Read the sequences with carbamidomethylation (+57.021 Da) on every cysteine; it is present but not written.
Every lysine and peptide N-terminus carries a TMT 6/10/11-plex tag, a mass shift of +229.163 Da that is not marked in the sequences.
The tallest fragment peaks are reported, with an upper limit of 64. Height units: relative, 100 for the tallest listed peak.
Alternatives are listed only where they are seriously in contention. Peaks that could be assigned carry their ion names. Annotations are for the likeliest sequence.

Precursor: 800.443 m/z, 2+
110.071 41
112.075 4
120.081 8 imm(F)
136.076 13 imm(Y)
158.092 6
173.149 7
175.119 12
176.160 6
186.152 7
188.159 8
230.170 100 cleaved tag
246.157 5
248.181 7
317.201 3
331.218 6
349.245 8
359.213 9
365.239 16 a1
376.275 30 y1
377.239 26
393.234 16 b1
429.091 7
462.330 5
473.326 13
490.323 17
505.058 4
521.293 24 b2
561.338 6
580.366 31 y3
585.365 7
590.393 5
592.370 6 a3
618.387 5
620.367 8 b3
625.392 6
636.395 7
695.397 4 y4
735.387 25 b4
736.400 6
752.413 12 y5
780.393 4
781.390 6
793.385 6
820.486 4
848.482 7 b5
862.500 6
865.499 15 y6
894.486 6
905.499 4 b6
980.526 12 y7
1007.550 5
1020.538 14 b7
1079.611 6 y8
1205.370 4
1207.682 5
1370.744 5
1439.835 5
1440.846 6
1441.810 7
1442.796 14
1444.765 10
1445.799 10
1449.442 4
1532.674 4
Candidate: YQVDLGDGFK - secure, 99%
PTMs: only the fixed ones
Formula: C68[13C]8H116N14[15N]2O21
Calculated monoisotopic mass: 1598.8710 Da
Intensity explained: 50%
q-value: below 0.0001
Source protein: Sortilin-related VPS10 domain containing receptor 2 (Sorcs2, D3ZW09)
Position in protein: 821-830
Residues whose order the peaks leave open: G8-F9

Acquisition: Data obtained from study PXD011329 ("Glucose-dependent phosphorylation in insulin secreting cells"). The biological material was derived from Rattus norvegicus. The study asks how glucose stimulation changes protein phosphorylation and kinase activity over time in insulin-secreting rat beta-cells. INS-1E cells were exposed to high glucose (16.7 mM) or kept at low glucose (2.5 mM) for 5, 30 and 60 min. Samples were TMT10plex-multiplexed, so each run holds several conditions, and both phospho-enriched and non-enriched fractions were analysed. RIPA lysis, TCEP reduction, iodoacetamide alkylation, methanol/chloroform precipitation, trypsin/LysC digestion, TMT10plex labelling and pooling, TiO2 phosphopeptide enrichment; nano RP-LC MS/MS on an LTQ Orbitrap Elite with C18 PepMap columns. Proteolysis was carried out with trypsin. Instrument of acquisition: LTQ Orbitrap Elite.